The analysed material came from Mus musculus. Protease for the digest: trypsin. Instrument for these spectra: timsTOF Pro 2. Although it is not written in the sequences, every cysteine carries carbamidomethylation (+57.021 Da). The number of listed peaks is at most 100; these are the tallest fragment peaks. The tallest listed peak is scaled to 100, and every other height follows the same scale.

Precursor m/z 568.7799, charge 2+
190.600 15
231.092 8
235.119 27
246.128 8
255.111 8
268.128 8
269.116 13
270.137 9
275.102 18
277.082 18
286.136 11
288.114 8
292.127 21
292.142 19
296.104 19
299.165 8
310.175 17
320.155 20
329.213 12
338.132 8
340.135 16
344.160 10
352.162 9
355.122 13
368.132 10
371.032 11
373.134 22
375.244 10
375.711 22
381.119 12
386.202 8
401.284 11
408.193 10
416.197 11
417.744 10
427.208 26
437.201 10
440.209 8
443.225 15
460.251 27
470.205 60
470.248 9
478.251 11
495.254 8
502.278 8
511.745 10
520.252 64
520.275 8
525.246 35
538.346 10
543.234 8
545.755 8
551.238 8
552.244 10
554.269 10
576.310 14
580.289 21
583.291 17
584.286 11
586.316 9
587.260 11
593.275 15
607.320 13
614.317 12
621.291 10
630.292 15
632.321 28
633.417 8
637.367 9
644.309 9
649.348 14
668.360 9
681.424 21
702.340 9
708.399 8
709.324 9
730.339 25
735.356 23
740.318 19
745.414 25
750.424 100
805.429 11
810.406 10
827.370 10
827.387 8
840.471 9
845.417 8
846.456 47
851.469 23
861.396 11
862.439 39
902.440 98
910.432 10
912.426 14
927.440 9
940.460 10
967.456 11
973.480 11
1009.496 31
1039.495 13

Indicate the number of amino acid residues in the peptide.
9 residues.

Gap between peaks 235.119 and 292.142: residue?
The two peaks differ by 57.023; this matches glycine (G), residue mass 57.021.

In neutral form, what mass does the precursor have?
(m/z − 1.00728) × 2 = 1135.545 Da.

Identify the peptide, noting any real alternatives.
PHGYVLCYK
Reliability: 0.98
Other contenders: -

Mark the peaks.
235.119 (b2), 292.142 (b3), 310.175 (y2), 470.205 (y3), 511.745 (y8-NH3²⁺), 520.252 (y8²⁺), 554.269 (b5), 583.291 (y4), 649.348 (b6-H2O), 827.387 (b7), 845.417 (y6), 902.440 (y7), 1039.495 (y8)

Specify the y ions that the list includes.
y2, y3, y4, y6, y7 and y8.

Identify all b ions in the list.
b2, b3, b5 and b7.

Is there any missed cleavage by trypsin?
No site was missed.